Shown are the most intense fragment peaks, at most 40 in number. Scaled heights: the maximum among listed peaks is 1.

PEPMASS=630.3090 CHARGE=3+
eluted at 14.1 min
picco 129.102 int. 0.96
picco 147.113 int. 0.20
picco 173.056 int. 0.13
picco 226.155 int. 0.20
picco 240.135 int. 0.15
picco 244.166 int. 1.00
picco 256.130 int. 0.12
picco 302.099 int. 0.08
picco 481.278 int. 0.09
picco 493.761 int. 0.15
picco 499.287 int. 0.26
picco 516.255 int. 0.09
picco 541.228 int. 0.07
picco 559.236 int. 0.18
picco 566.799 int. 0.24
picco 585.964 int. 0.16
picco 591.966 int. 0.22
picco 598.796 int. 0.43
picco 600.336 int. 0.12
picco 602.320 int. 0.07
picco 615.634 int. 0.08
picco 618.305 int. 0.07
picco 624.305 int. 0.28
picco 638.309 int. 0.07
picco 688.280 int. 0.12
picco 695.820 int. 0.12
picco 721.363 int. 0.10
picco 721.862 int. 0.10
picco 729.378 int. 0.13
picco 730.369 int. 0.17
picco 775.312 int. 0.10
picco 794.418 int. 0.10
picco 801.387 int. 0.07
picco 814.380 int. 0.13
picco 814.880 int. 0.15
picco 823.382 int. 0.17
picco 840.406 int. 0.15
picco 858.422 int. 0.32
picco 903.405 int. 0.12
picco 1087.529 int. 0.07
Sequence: DGEKEESKKEETPGTPK - very high
Mods: none
Precursor error: -0.5 ppm
Share of listed intensity explained: 81%
Protein: Translocation protein SEC62 (SEC62, Q99442)
Measured neutral mass: 1887.905 Da
Marked peaks:
129.10: y1-H2O
147.11: y1
173.06: b2
226.16: y2-H2O
244.17: y2
256.13: internal TPG
302.10: b3
481.28: y5-H2O
493.76: y9++
499.29: y5
516.26: b9++
541.23: b5-H2O
559.24: b5
591.97: y16+++
600.34: y6
624.31: parent-H2O+++
688.28: b6
695.82: b12++
721.36: y13-H2O++
721.86: y13-H2O++ 13C
729.38: y7
730.37: y13++
775.31: b7
794.42: y14++
814.38: b15-H2O++
814.88: b15-H2O++ 13C
823.38: b15++
840.41: y8-H2O
858.42: y8
903.41: b8

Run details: The biological source of the sample is Homo sapiens. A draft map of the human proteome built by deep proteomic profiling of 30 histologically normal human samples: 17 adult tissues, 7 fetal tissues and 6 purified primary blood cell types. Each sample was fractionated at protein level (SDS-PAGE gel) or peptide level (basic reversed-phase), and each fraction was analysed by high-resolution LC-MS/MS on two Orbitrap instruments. Experimental condition: clinical group: histologically normal; time: adult; material: natural killer cells; extract: SDS-PAGE gel protein fractionation; method: gel fractionation, LTQ Orbitrap Elite; fraction: 15. Cleavage enzyme: trypsin. Fragmentation was done with HCD.